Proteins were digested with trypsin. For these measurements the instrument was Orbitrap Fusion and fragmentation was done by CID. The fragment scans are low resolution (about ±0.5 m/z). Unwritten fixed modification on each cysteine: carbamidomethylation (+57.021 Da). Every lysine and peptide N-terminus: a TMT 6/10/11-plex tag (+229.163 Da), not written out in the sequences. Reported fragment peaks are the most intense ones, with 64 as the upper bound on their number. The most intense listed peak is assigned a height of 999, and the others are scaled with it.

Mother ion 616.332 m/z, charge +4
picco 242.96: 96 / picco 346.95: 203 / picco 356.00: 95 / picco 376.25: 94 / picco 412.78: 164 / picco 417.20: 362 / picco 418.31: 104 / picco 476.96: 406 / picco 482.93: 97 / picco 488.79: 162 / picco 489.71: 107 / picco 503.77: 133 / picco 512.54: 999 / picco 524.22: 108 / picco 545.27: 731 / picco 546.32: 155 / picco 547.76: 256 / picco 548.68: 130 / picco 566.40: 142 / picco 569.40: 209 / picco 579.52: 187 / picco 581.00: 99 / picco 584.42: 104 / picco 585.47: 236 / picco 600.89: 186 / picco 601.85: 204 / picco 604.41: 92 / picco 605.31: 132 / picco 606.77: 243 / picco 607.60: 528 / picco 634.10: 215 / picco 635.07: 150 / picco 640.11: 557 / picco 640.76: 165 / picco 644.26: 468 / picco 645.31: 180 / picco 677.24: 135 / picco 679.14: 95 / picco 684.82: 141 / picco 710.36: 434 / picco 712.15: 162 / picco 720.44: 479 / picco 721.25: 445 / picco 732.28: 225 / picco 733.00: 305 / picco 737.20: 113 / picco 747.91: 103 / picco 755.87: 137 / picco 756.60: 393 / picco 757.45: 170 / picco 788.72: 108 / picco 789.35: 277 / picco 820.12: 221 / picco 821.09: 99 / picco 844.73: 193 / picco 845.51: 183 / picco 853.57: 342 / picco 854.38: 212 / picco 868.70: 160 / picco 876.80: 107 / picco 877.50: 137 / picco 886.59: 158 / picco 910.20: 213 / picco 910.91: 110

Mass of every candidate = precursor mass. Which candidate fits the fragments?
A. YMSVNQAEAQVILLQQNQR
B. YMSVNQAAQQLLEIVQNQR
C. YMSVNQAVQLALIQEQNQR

(B)
The counts of b and y ions that match are 8 for A, 12 for B and 9 for C.

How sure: almost certain, 99%
Labelled peaks: y3 at 417.20; y3+i at 418.31; b2 at 524.22; y4 at 545.27; y4+i at 546.32; y5 at 644.26; y5+i at 645.31; y11²⁺ at 684.82; b4 at 710.36; y12²⁺ at 720.44; b11²⁺ at 732.28; y13²⁺ at 755.87; y14²⁺ at 820.12; b13²⁺ at 853.57; y7 at 886.59; b14²⁺ at 910.20